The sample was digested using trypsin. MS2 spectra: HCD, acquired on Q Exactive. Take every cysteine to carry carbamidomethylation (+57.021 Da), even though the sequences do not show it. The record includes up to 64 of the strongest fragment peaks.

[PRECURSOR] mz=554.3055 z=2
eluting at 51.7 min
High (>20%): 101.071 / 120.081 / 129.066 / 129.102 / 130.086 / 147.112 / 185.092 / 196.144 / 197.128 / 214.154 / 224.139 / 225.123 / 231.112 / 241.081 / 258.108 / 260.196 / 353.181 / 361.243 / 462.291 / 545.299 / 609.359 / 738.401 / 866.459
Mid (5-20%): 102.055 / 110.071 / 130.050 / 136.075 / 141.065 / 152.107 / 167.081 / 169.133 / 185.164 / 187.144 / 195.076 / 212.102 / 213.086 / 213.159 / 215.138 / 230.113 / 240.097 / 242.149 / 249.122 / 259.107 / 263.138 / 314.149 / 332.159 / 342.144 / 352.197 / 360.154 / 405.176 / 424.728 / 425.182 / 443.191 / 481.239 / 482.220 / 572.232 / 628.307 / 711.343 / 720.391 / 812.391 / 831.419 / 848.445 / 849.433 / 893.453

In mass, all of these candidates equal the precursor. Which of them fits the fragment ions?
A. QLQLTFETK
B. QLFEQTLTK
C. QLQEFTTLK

Option C: QLQEFTTLK.

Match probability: 0.99
What each peak is: 197.128: internal TL-18, 545.299: parent-18^2, 120.081: imm(F), 147.112: y1, 101.071: a1, 130.086: y1-17, 129.102: y1-18, 224.139: b2-18, 214.154: a2, 738.401: y6, 609.359: y5, 462.291: y4, 866.459: y7, 353.181: b3-17, 260.196: y2, 225.123: b2-17, 361.243: y3, 258.108: internal QE, 231.112: internal FT-18, 242.149: b2, 849.433: y7-17, 481.239: b4-18, 352.197: b3-18, 240.097: internal QE-18, 187.144: internal TL-28, 249.122: internal FT, 424.728: y7-18^2, 482.220: b4-17, 848.445: y7-18, 720.391: y6-18, 628.307: b5-18, 102.055: imm(E), 230.113: internal QE-28, 215.138: internal TL, 405.176: internal QEF